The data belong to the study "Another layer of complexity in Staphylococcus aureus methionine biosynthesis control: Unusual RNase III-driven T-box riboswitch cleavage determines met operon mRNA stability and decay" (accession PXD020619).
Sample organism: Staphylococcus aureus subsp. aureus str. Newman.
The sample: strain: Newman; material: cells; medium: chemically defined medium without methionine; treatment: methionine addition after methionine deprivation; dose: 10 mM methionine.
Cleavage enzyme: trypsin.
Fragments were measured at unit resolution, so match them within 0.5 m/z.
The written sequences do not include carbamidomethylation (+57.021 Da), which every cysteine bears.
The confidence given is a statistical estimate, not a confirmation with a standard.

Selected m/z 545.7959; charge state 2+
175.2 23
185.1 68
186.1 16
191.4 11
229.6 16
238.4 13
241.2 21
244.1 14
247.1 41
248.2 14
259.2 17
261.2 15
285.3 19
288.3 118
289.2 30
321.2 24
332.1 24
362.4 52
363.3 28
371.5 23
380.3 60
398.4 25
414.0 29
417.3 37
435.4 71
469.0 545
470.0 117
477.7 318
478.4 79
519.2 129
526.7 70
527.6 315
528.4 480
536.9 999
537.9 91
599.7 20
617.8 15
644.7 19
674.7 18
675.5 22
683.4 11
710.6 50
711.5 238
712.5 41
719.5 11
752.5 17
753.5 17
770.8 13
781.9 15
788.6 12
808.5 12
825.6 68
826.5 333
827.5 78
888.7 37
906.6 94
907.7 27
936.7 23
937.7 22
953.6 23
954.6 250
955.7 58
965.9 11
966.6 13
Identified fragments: 185.1 is y1; 321.2 is y2; 435.4 is y3; 711.5 is y5; 826.5 is y6; 954.6 is y7; 477.7 is y7^2; 380.3 is b3; 527.6 is b4; 906.6 is b7; 417.3 is y3-H2O; 936.7 is y7-H2O; 469.0 is y7-H2O^2; 362.4 is b3-H2O; 888.7 is b7-H2O; 536.9 is precursor-H2O^2; 712.5 is y5 13C; 827.5 is y6 13C; 907.7 is b7 13C; 955.7 is y7 13C
Candidate: K[Label:13C(6)15N(2)]QDFENK[Label:13C(6)15N(2)]R[Label:13C(6)15N(4)]
How sure: 0.99
Formula: C27[13C]18H73N7[15N]8O15
Theoretical neutral mass: 1089.5777 Da
Precursor mass error: -0.4 ppm
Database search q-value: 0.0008
Organism: Staphylococcus aureus
Stretches of unproven order: none